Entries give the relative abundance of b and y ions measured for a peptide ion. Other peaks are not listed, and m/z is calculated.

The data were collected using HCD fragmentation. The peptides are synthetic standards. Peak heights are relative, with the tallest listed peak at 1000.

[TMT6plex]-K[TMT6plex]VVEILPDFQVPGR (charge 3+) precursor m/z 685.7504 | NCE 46
165.100 ; intensité 40 [y3++]
175.119 ; intensité 200 [y1]
232.140 ; intensité 20 [y2]
294.218 ; intensité 270 [b1++]
329.193 ; intensité 360 [y3]
343.752 ; intensité 380 [b2++]
393.286 ; intensité 440 [b3++]
428.262 ; intensité 100 [y4]
457.807 ; intensité 1000 [b4++]
514.349 ; intensité 190 [b5++]
556.320 ; intensité 40 [y5]
570.891 ; intensité 80 [b6++]
587.428 ; intensité 150 [b1]
676.931 ; intensité 30 [b8++]
686.497 ; intensité 80 [b2]
703.389 ; intensité 350 [y6]
785.565 ; intensité 70 [b3]
818.416 ; intensité 60 [y7]
914.608 ; intensité 160 [b4]
915.468 ; intensité 130 [y8]
1027.692 ; intensité 30 [b5]
1140.776 ; intensité 10 [b6]
1141.636 ; intensité 10 [y10]
1270.679 ; intensité 10 [y11]

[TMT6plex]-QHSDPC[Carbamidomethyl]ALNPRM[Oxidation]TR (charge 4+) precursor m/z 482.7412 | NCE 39
175.119 ; intensité 190 [y1]
248.147 ; intensité 658 [b2++]
276.167 ; intensité 51 [y2]
291.664 ; intensité 342 [b3++]
338.682 ; intensité 25 [y5++]
349.177 ; intensité 1000 [b4++]
358.229 ; intensité 797 [b1]
395.703 ; intensité 13 [y6++]
397.703 ; intensité 38 [b5++]
411.206 ; intensité 89 [y10+++]
423.202 ; intensité 38 [y3]
452.245 ; intensité 38 [y7++]
477.719 ; intensité 63 [b6++]
487.764 ; intensité 101 [y8++]
495.288 ; intensité 228 [b2]
513.237 ; intensité 38 [b7++]
567.779 ; intensité 139 [y9++]
582.320 ; intensité 38 [b3]
616.305 ; intensité 266 [y10++]
697.347 ; intensité 165 [b4]

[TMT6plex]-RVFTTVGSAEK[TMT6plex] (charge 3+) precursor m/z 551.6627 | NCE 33
193.639 ; intensité 60 [b1++]
243.174 ; intensité 20 [b2++]
288.681 ; intensité 80 [y3++]
316.708 ; intensité 40 [b3++]
332.197 ; intensité 50 [y4++]
360.708 ; intensité 50 [y5++]
367.232 ; intensité 70 [b4++]
376.276 ; intensité 780 [y1]
386.271 ; intensité 30 [b1]
410.242 ; intensité 40 [y6++]
417.755 ; intensité 430 [b5++]
467.290 ; intensité 480 [b6++]
485.340 ; intensité 20 [b2]
495.800 ; intensité 410 [b7++]
505.318 ; intensité 890 [y2]
539.316 ; intensité 430 [b8++]
574.835 ; intensité 240 [b9++]
576.355 ; intensité 560 [y3]
632.408 ; intensité 20 [b3]
639.356 ; intensité 150 [b10++]
663.387 ; intensité 360 [y4]
720.409 ; intensité 1000 [y5]
733.456 ; intensité 50 [b4]
819.477 ; intensité 140 [y6]
834.503 ; intensité 130 [b5]
920.525 ; intensité 40 [y7]
933.572 ; intensité 50 [b6]
990.593 ; intensité 40 [b7]
1077.625 ; intensité 20 [b8]
1148.662 ; intensité 20 [b9]

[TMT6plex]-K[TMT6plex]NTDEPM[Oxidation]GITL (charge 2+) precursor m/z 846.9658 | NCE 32
132.102 ; intensité 25 [y1]
233.150 ; intensité 234 [y2]
523.798 ; intensité 766 [b5++]
572.324 ; intensité 370 [b6++]
587.428 ; intensité 99 [b1]
645.842 ; intensité 432 [b7++]
647.343 ; intensité 111 [y6]
674.353 ; intensité 1000 [b8++]
701.471 ; intensité 49 [b2]
730.895 ; intensité 407 [b9++]
781.418 ; intensité 148 [b10++]
802.519 ; intensité 25 [b3]
917.546 ; intensité 407 [b4]
1046.588 ; intensité 370 [b5]
1290.676 ; intensité 12 [b7]
1347.698 ; intensité 25 [b8]

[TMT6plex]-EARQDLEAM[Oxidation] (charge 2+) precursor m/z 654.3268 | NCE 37
166.053 ; intensité 140 [y1]
237.090 ; intensité 70 [y2]
357.708 ; intensité 30 [b4++]
359.213 ; intensité 90 [b1]
415.222 ; intensité 1000 [b5++]
430.250 ; intensité 50 [b2]
471.764 ; intensité 140 [b6++]
536.285 ; intensité 750 [b7++]
571.804 ; intensité 320 [b8++]
586.351 ; intensité 40 [b3]
829.437 ; intensité 90 [b5]
942.521 ; intensité 30 [b6]
949.441 ; intensité 30 [y8]
1071.563 ; intensité 100 [b7]
1142.600 ; intensité 30 [b8]

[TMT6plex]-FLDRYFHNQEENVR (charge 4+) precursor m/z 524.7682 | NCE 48
175.119 ; intensité 850 [y1]
274.187 ; intensité 170 [y2]
377.239 ; intensité 380 [b1]
381.229 ; intensité 1000 [b4++]
388.230 ; intensité 330 [y3]
403.552 ; intensité 20 [b7+++]
441.566 ; intensité 110 [b8+++]
462.761 ; intensité 220 [b5++]
490.323 ; intensité 190 [b2]
517.273 ; intensité 370 [y4]
536.295 ; intensité 380 [b6++]
604.824 ; intensité 160 [b7++]
605.350 ; intensité 470 [b3]
646.315 ; intensité 200 [y5]
661.846 ; intensité 50 [b8++]
761.451 ; intensité 30 [b4]
774.374 ; intensité 60 [y6]
924.514 ; intensité 30 [b5]

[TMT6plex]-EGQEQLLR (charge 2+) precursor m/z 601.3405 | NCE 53
175.119 ; intensité 1000 [y1]
288.203 ; intensité 110 [y2]
359.213 ; intensité 610 [b1]
401.287 ; intensité 50 [y3]
416.234 ; intensité 750 [b2]
529.346 ; intensité 50 [y4]
544.293 ; intensité 920 [b3]
658.388 ; intensité 10 [y5]
673.335 ; intensité 360 [b4]
801.394 ; intensité 70 [b5]
843.468 ; intensité 20 [y7]

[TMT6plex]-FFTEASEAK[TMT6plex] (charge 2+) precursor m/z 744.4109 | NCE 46
376.276 ; intensité 320 [y1]
377.239 ; intensité 1000 [b1]
447.313 ; intensité 280 [y2]
524.307 ; intensité 460 [b2]
576.355 ; intensité 70 [y3]
625.355 ; intensité 240 [b3]
663.387 ; intensité 110 [y4]
734.425 ; intensité 80 [y5]
754.397 ; intensité 380 [b4]
825.434 ; intensité 140 [b5]
863.467 ; intensité 40 [y6]
912.466 ; intensité 50 [b6]
964.515 ; intensité 20 [y7]
1041.509 ; intensité 30 [b7]

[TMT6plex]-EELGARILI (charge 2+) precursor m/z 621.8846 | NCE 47
132.102 ; intensité 90 [y1]
245.186 ; intensité 160 [y2]
359.213 ; intensité 480 [b1]
443.253 ; intensité 440 [b6++]
488.255 ; intensité 970 [b2]
499.795 ; intensité 30 [b7++]
514.371 ; intensité 50 [y4]
585.408 ; intensité 40 [y5]
601.339 ; intensité 500 [b3]
642.430 ; intensité 280 [y6]
658.361 ; intensité 1000 [b4]
729.398 ; intensité 440 [b5]
755.514 ; intensité 220 [y7]
884.556 ; intensité 180 [y8]

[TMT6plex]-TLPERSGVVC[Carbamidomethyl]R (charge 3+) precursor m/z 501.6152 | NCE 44
175.119 ; intensité 810 [y1]
217.613 ; intensité 10 [y3++]
267.147 ; intensité 10 [y4++]
331.218 ; intensité 700 [b1]
335.150 ; intensité 180 [y2]
413.753 ; intensité 130 [b5++]
434.218 ; intensité 250 [y3]
444.302 ; intensité 1000 [b2]
457.269 ; intensité 20 [b6++]
485.780 ; intensité 190 [b7++]
530.272 ; intensité 160 [y9++]
533.286 ; intensité 70 [y4]
535.314 ; intensité 270 [b8++]
541.355 ; intensité 10 [b3]
584.848 ; intensité 100 [b9++]
586.814 ; intensité 60 [y10++]
590.308 ; intensité 200 [y5]
664.863 ; intensité 60 [b10++]
670.397 ; intensité 110 [b4]
677.340 ; intensité 320 [y6]
970.552 ; intensité 10 [b7]
1069.620 ; intensité 20 [b8]

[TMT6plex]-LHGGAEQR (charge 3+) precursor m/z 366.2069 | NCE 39
175.119 ; intensité 350 [y1]
240.660 ; intensité 620 [b2++]
269.171 ; intensité 250 [b3++]
297.682 ; intensité 260 [b4++]
303.178 ; intensité 430 [y2]
333.200 ; intensité 90 [b5++]
343.254 ; intensité 1000 [b1]
377.683 ; intensité 50 [y7++]
397.722 ; intensité 30 [b6++]
432.220 ; intensité 150 [y3]
480.313 ; intensité 60 [b2]
503.257 ; intensité 120 [y4]
537.335 ; intensité 20 [b3]
560.279 ; intensité 180 [y5]
594.356 ; intensité 50 [b4]
617.300 ; intensité 420 [y6]
665.393 ; intensité 30 [b5]
754.359 ; intensité 20 [y7]

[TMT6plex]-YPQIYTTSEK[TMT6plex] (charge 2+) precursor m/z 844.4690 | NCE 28
376.276 ; intensité 170 [y1]
393.234 ; intensité 1000 [b1]
490.286 ; intensité 20 [b2]
505.318 ; intensité 40 [y2]
592.350 ; intensité 80 [y3]
618.345 ; intensité 80 [b3]
648.356 ; intensité 210 [y9++]
693.398 ; intensité 80 [y4]
731.429 ; intensité 100 [b4]
794.446 ; intensité 130 [y5]
894.492 ; intensité 50 [b5]
957.509 ; intensité 160 [y6]
995.540 ; intensité 20 [b6]
1070.593 ; intensité 60 [y7]
1096.588 ; intensité 20 [b7]
1183.620 ; intensité 10 [b8]
1198.652 ; intensité 10 [y8]
1295.704 ; intensité 470 [y9]
1312.662 ; intensité 30 [b9]